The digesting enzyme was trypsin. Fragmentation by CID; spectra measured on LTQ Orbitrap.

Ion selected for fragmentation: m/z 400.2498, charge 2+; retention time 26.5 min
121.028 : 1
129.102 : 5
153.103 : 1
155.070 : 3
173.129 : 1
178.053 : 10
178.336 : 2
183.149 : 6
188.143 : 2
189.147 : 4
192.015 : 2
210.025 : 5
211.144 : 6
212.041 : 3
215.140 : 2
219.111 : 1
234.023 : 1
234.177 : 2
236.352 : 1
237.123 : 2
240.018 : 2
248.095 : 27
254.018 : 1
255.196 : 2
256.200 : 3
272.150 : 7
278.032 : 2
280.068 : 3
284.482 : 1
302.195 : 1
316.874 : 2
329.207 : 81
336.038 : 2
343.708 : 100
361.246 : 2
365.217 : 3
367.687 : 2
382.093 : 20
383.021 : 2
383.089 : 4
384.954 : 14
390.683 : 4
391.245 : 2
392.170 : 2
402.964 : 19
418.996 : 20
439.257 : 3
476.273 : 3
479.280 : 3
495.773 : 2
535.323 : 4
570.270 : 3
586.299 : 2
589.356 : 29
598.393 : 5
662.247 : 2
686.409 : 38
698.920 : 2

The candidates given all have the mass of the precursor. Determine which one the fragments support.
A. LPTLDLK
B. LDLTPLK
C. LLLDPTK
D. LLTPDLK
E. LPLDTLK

Answer: E
Totals of matched b and y ions: 4 for A, 2 for B, 2 for C, 2 for D and 7 for E.

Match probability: 85%
Fragment annotation:
y6++	343.708
y6	686.409
y5	589.356
b2	211.144
a2	183.149
y1-H2O	129.102
y4	476.273
b4	439.257
y3	361.246
precursor-H2O++	391.245